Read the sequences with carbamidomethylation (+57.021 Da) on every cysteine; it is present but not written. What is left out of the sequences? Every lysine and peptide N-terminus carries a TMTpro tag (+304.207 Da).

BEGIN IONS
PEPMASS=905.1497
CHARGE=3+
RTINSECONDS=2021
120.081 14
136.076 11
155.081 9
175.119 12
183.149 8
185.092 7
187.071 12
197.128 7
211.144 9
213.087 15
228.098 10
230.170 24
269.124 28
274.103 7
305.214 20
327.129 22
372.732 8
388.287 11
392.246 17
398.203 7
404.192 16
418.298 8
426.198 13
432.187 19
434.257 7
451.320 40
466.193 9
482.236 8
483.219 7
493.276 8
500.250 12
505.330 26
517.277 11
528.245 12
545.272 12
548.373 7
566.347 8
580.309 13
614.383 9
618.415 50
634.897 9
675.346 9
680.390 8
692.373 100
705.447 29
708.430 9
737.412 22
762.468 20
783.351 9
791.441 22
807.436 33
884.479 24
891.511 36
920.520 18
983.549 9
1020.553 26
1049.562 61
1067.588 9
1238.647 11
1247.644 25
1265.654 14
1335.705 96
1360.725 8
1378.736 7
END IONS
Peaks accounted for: 692.37 = y6, 1335.71 = y12, 618.42 = b3, 891.51 = b6, 705.45 = b4, 269.12 = internal-PGN, 505.33 = b2, 1020.55 = b7, 1247.64 = b10-H2O, 791.44 = y7, 762.47 = b5, 305.21 = cleaved tag, 432.19 = internal-PGNY, 392.25 = b1, 1265.65 = b10, 175.12 = y1, 545.27 = internal-PGNYL, 187.07 = internal-GE, 136.08 = imm Y, 1238.65 = y11, 211.14 = internal-LP, 1067.59 = y9, 675.35 = y6-NH3, 155.08 = internal-PG, 183.15 = internal-LP-CO, 1360.73 = b11-H2O, 482.24 = y4, 1378.74 = b11, 274.10 = internal-SGE, 197.13 = internal-VP
Sequence: SLLSGEETGSLPGNYLVPIYSGR (0.99)
Modified residues: only the fixed ones
Molecular formula: C115[13C]7H194N28[15N]2O39
Calculated monoisotopic mass: 2712.4295 Da
Mass error: -0.8 ppm
Explained intensity: 57%
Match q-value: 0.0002
Protein's organism: Mus musculus
Precursor neutral mass: 2712.427 Da
Residues the ladder does not order: T8-S10, G13-N14, Y15-L16, P18-I19, Y20-G22

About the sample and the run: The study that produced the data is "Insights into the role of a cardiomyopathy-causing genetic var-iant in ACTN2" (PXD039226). This sample is of Mus musculus origin. Experimental condition: strain: C57BL/6J; material: embryonic heart ventricle; time: embryonic day 15.5; multiplexed genotypes: wild type and homozygous Actn2 p.Met228Thr (6 each). Protease: trypsin. The instrument was Q Exactive HF.